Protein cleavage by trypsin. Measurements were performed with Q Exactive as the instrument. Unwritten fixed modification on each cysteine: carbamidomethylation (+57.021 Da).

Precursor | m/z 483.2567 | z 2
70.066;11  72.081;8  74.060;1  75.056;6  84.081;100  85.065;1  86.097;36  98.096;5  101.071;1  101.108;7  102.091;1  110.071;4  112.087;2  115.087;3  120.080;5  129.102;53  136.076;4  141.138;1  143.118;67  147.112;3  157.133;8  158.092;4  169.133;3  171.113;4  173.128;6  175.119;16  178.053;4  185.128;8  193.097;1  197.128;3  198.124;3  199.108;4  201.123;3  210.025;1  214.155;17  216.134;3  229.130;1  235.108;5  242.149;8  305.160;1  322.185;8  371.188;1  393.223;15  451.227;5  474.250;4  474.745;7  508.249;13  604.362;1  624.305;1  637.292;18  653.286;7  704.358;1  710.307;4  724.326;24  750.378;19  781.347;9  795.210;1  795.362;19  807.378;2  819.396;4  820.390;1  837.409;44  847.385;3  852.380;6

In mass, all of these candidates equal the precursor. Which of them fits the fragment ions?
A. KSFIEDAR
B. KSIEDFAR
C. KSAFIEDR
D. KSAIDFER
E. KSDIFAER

Answer B: KSIEDFAR. Match counts for b and y ions: 4 for A, 7 for B, 4 for C, 5 for D and 4 for E.

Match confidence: confident
Ion assignments: 84.081 is immonium K-NH3; 86.097 is immonium L/I; 101.108 is a1; 112.087 is immonium R-NH3; 120.080 is immonium F; 158.092 is y1-NH3; 175.119 is y1; 198.124 is b2-H2O; 199.108 is b2-NH3; 216.134 is b2; 229.130 is y2-NH3; 393.223 is y3; 474.250 is p-H2O(2+); 474.745 is p-NH3(2+); 508.249 is y4; 637.292 is y5; 750.378 is y6; 819.396 is y7-H2O; 820.390 is y7-NH3; 837.409 is y7